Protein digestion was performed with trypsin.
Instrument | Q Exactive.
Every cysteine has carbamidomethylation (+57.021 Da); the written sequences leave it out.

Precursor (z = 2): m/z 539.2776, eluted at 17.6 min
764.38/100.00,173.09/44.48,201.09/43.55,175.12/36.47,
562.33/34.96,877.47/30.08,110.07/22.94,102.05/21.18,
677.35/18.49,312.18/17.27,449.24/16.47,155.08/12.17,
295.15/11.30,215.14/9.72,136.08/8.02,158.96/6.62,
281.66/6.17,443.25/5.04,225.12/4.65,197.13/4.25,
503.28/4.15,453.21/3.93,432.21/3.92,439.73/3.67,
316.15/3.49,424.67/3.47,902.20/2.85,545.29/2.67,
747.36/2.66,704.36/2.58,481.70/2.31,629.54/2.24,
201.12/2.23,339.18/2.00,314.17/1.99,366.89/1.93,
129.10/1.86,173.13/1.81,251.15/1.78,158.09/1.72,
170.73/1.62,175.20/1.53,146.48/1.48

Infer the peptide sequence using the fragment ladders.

The precursor m/z of 539.2776 at charge 2+ translates to a neutral mass of 1076.541 Da.

y ladder, read from the C-terminal end, beginning with water plus a proton (19.018):
y1 175.12: +156.10 = R
y2 312.18: +137.06 = H
y3 449.24: +137.06 = H
y4 562.33: +113.09 = L/I
y5 677.35: +115.02 = D
y6 764.38: +87.03 = S
y7 877.47: +113.09 = L/I
Last y ion to MH+: 200.08 = a gap that may be A + E (this step gives no order)

b series (read from the N-terminus; start 1.007, a proton):
b2 201.09: +200.08 = a gap that may be A + E (this step gives no order)
b3 314.17: +113.08 = L/I

Together the steps give (200.08 Da)LSDLHHR, with each open stretch written as its mass. Each L may be isoleucine.

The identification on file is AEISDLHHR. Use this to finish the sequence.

- AE: calculated 200.080, observed 200.08
Whole peptide: calculated 1076.536 Da, measured 1076.541.

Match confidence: 99%
Fragment assignments: immonium H = 110.07; y1-NH3 = 158.09; a2 = 173.09; internal IS-CO = 173.13; y1 = 175.12; b2 = 201.09; internal IS = 201.12; internal LH = 251.15; y4++ = 281.66; y2-NH3 = 295.15; y2 = 312.18; b3 = 314.17; internal ISD = 316.15; y5++ = 339.18; y3-NH3 = 432.21; y3 = 449.24; internal SDLH = 453.21; y4-NH3 = 545.29; y4 = 562.33; y5 = 677.35; y6-NH3 = 747.36; y6 = 764.38; y7 = 877.47